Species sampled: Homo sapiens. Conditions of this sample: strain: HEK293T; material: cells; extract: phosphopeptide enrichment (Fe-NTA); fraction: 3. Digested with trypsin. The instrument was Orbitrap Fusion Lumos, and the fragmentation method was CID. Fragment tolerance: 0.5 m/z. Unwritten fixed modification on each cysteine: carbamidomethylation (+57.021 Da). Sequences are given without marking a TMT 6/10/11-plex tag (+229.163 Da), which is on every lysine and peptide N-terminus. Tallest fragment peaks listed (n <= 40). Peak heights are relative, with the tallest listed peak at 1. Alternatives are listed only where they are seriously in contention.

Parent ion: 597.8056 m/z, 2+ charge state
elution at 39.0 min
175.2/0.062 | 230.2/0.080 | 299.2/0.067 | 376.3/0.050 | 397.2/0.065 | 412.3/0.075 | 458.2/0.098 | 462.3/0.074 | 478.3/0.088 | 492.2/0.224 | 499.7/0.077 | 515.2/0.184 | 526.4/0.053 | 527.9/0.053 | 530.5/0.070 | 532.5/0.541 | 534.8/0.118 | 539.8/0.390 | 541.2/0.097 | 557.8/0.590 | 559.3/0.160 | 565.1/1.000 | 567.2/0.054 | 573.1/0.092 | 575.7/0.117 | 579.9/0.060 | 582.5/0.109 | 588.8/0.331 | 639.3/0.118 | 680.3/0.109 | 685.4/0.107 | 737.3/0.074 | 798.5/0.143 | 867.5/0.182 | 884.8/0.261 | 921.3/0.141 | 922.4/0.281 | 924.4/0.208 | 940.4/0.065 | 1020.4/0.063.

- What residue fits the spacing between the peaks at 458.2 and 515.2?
  The gap amounts to 57.0; the matching residue is glycine (G) at residue mass 57.0.

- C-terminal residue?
  It is arginine (R).

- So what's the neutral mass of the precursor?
  1193.597 Da, found by subtracting 1.00728 from the m/z and multiplying the difference by 2.

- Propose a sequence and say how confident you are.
  - S[+79.9663]LGLGPGER (99%)

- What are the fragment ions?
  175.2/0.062 [y1+] | 230.2/0.080 [?] | 299.2/0.067 [?] | 376.3/0.050 [?] | 397.2/0.065 [b1+] | 412.3/0.075 [b2-H3PO4+] | 458.2/0.098 [y4+] | 462.3/0.074 [?] | 478.3/0.088 [?] | 492.2/0.224 [b2-H2O+] | 499.7/0.077 [?] | 515.2/0.184 [y5+] | 526.4/0.053 [?] | 527.9/0.053 [?] | 530.5/0.070 [?] | 532.5/0.541 [?] | 534.8/0.118 [?] | 539.8/0.390 [?] | 541.2/0.097 [?] | 557.8/0.590 [?] | 559.3/0.160 [?] | 565.1/1.000 [?] | 567.2/0.054 [b3+] | 573.1/0.092 [?] | 575.7/0.117 [?] | 579.9/0.060 [?] | 582.5/0.109 [b4-H3PO4+] | 588.8/0.331 [precursor-H2O++] | 639.3/0.118 [b5-H3PO4+] | 680.3/0.109 [b4+] | 685.4/0.107 [y7+] | 737.3/0.074 [b5+] | 798.5/0.143 [y8+] | 867.5/0.182 [?] | 884.8/0.261 [?] | 921.3/0.141 [?] | 922.4/0.281 [b8-H3PO4+] | 924.4/0.208 [?] | 940.4/0.065 [?] | 1020.4/0.063 [b8+].